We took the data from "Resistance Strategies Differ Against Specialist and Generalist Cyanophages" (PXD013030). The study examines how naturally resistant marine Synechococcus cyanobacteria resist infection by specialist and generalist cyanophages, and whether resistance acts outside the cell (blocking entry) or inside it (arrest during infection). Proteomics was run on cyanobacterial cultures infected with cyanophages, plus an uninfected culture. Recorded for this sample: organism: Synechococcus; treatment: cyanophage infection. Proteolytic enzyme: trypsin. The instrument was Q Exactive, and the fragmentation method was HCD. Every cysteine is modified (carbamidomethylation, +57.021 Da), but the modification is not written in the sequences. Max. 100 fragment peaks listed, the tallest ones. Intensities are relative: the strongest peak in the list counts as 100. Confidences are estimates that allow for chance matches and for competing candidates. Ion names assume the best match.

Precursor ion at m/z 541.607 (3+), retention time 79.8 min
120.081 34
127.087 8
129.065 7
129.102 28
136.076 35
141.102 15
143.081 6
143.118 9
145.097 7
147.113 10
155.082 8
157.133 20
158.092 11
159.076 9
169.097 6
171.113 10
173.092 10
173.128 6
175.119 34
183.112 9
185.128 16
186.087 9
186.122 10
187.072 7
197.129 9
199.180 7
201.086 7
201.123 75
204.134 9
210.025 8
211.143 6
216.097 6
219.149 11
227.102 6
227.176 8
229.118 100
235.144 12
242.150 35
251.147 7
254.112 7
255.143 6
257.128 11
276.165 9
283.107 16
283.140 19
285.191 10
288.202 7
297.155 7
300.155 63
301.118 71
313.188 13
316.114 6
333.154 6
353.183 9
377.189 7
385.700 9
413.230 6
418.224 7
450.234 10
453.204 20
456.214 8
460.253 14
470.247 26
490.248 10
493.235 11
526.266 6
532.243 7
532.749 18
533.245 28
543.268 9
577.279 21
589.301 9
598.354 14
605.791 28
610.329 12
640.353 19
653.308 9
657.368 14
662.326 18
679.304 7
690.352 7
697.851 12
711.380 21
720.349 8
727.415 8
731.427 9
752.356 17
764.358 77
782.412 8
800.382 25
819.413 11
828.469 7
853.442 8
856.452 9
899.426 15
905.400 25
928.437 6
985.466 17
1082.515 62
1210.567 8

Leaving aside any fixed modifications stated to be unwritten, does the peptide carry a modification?
Modifications to report: none.

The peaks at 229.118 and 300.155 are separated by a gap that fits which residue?
The spacing of 71.037 matches alanine (A), whose residue mass is 71.037.

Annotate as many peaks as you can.
y1-NH3: 158.092
y1: 175.119
a2: 201.123
b2: 229.118
ALG internal: 242.150
y2: 276.165
PGQ internal: 283.140
b3: 300.155
ALGA internal: 313.188
y8-NH3++: 456.214
y4: 470.247
y9++: 493.235
y10-NH3++: 533.245
y11++: 577.279
y12++: 605.791
y6: 640.353
y13++: 662.326
y14++: 697.851
y7: 800.382
y8: 928.437
y9: 985.466
y10: 1082.515

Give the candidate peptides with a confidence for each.
VEALGAPGQCGIGHTR [0.99]

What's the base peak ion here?
The peak at m/z 229.118 is assigned to b2, which represents the first 2 residues (VE), charge 1+.

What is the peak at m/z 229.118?
That peak, m/z 229.118, is b2: the first 2 residues (VE), charge 1+.